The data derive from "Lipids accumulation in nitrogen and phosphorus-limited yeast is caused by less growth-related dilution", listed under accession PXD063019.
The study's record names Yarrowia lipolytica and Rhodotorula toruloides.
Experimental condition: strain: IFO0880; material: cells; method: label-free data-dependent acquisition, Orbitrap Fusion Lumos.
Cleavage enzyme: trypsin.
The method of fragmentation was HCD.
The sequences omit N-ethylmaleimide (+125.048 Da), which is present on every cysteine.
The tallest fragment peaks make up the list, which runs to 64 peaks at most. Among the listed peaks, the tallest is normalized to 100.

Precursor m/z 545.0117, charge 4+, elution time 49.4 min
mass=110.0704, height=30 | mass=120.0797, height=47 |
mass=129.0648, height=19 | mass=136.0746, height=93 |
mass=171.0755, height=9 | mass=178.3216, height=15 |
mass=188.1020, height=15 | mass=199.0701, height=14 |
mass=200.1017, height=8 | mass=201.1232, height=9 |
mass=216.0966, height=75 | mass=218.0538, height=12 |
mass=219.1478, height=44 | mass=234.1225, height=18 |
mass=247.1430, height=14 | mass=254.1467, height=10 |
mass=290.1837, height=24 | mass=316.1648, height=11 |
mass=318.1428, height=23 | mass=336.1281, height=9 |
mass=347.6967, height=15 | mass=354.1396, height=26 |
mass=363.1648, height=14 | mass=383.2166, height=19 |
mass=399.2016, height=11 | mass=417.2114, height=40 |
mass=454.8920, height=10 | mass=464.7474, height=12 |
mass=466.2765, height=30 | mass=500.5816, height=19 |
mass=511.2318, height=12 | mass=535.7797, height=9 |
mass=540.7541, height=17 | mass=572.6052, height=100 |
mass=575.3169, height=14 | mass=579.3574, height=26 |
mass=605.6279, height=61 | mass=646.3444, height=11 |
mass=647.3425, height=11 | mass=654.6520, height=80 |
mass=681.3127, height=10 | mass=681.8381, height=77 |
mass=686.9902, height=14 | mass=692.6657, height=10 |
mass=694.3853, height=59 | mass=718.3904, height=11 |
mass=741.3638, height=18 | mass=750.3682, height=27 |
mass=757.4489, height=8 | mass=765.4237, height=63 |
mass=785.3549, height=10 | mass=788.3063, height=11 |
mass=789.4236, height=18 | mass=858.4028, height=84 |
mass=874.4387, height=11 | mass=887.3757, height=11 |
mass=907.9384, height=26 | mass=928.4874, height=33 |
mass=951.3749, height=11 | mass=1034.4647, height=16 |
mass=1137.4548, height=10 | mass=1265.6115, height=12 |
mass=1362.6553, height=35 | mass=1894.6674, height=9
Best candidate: TNFVSEHPSSYYADLYRK
Confidence: firm, 99%
Other possibilities: none found
Molecular formula: C99H141N25O31
Mass error: -2.2 ppm
Explained intensity: 76%
Backbone bonds with an ion: 12 of 17
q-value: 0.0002
Measured neutral mass: 2176.018 Da
Order taken from the database: S5-E6, S9-Y11, Y16-K18
Fragment assignments:
mass=110.0704, height=30 imm(H) | mass=120.0797, height=47 imm(F) |
mass=129.0648, height=19 ? | mass=136.0746, height=93 imm(Y) |
mass=171.0755, height=9 ? | mass=178.3216, height=15 ? |
mass=188.1020, height=15 a2 | mass=199.0701, height=14 b2-17 |
mass=200.1017, height=8 ? | mass=201.1232, height=9 ? |
mass=216.0966, height=75 b2 | mass=218.0538, height=12 ? |
mass=219.1478, height=44 internal-FV-28 | mass=234.1225, height=18 ? |
mass=247.1430, height=14 internal-FV | mass=254.1467, height=10 ? |
mass=290.1837, height=24 y4^2 | mass=316.1648, height=11 ? |
mass=318.1428, height=23 ? | mass=336.1281, height=9 internal-SEH-18 |
mass=347.6967, height=15 y5^2 | mass=354.1396, height=26 internal-SEH |
mass=363.1648, height=14 b3 | mass=383.2166, height=19 y6^2 |
mass=399.2016, height=11 ? | mass=417.2114, height=40 ? |
mass=454.8920, height=10 y11^3 | mass=464.7474, height=12 y7^2 |
mass=466.2765, height=30 y3 | mass=500.5816, height=19 y12^3 |
mass=511.2318, height=12 ? | mass=535.7797, height=9 ? |
mass=540.7541, height=17 parent-17^4 | mass=572.6052, height=100 y14^3 |
mass=575.3169, height=14 ? | mass=579.3574, height=26 y4 |
mass=605.6279, height=61 y15^3 | mass=646.3444, height=11 ? |
mass=647.3425, height=11 ? | mass=654.6520, height=80 y16^3 |
mass=681.3127, height=10 ? | mass=681.8381, height=77 y11^2 |
mass=686.9902, height=14 ? | mass=692.6657, height=10 y17^3 |
mass=694.3853, height=59 y5 | mass=718.3904, height=11 ? |
mass=741.3638, height=18 y12-18^2 | mass=750.3682, height=27 y12^2 |
mass=757.4489, height=8 ? | mass=765.4237, height=63 y6 |
mass=785.3549, height=10 ? | mass=788.3063, height=11 ? |
mass=789.4236, height=18 ? | mass=858.4028, height=84 y14^2 |
mass=874.4387, height=11 ? | mass=887.3757, height=11 ? |
mass=907.9384, height=26 y15^2 | mass=928.4874, height=33 y7 |
mass=951.3749, height=11 ? | mass=1034.4647, height=16 ? |
mass=1137.4548, height=10 ? | mass=1265.6115, height=12 y10 |
mass=1362.6553, height=35 y11 | mass=1894.6674, height=9 ?